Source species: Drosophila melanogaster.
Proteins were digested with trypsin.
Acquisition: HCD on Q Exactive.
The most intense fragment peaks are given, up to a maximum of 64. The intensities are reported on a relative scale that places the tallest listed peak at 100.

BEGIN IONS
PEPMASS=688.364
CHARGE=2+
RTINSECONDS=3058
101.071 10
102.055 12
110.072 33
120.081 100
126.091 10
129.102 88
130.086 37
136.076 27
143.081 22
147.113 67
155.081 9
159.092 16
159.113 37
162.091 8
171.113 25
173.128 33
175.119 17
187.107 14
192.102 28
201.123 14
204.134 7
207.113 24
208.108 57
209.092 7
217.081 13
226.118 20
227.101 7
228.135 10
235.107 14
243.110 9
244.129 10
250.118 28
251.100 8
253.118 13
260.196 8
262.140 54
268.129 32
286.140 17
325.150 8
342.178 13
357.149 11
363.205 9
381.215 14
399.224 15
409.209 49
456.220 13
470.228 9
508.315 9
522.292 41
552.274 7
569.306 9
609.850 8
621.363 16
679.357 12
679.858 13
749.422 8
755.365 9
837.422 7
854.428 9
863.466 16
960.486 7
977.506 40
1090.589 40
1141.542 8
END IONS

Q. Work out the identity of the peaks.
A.
mz,ion
147.113,y1
262.140,y2
409.209,y3
522.292,y4
621.363,y5
749.422,y6
863.466,y7
977.506,y8
1090.589,y9
609.850,y10++
286.140,b2
399.224,b3
755.365,b6
129.102,y1-H2O
130.086,y1-NH3
244.129,y2-H2O
960.486,y8-NH3
268.129,b2-H2O
381.215,b3-H2O
679.357,p-H2O++
679.858,p-NH3++
228.135,LN internal
243.110,NQ internal
342.178,LNN internal
456.220,NNQV internal
101.071,imm(Q)
120.081,imm(F)

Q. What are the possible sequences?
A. [Acetyl]-DKLNNQVLFDK, 85%

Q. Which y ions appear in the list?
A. y1, y2, y3, y4, y5, y6, y7, y8, y9 and y10.

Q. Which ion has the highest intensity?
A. The annotation at m/z 120.081 is imm(F), which stands for the immonium ion of phenylalanine.

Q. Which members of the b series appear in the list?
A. b2, b3 and b6.

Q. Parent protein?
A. Small ribosomal subunit protein eS25 (RpS25, P48588), residues 41 to 51.